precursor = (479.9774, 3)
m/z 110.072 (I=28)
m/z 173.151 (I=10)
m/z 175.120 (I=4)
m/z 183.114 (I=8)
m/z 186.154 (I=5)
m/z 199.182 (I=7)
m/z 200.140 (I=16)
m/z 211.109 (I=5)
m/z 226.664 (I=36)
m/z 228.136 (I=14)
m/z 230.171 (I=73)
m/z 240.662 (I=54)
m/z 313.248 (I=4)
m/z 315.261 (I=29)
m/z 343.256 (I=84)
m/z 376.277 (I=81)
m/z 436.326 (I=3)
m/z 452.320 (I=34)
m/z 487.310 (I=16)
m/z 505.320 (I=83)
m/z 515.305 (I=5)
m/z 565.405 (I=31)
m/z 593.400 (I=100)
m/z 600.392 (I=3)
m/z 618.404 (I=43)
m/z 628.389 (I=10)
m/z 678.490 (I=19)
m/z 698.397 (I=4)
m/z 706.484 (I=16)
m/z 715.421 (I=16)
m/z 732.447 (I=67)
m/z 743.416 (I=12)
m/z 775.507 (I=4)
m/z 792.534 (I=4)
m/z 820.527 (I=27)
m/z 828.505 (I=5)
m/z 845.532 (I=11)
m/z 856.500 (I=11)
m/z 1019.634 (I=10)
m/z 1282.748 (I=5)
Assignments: 376.277 y1 | 505.320 y2 | 618.404 y3 | 732.447 y4 | 845.532 y5 | 343.256 b1 | 240.662 b2++ | 593.400 b3 | 706.484 b4 | 820.527 b5 | 487.310 y2-H2O | 600.392 y3-H2O | 715.421 y4-NH3 | 828.505 y5-NH3 | 315.261 a1 | 452.320 a2 | 565.405 a3 | 678.490 a4 | 792.534 a5 | 200.140 int IN-CO | 228.136 int IN | 110.072 immonium H | 230.171 intact tag
Proposed peptide: (tmt)-IHIINLEK(tmt)
Confidence: almost certain
Alternative assignments: nothing close
Modifications: a TMT 6/10/11-plex tag on the N-terminus and a TMT 6/10/11-plex tag on K8; Theoretical neutral mass: 1436.9121 Da; Intensity explained: 86%; Cleavages seen: 7 of 7; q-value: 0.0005; Measured neutral mass: 1436.910 Da; Order taken from the database: none

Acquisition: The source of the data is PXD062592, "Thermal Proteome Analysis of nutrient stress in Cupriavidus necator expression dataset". The sample under study is from Cupriavidus necator H16. Sample conditions: strain: H16; material: cells. Digestion enzyme: trypsin. MS used: Q Exactive. The software merged each recognised isotope cluster into one peak at charge 1.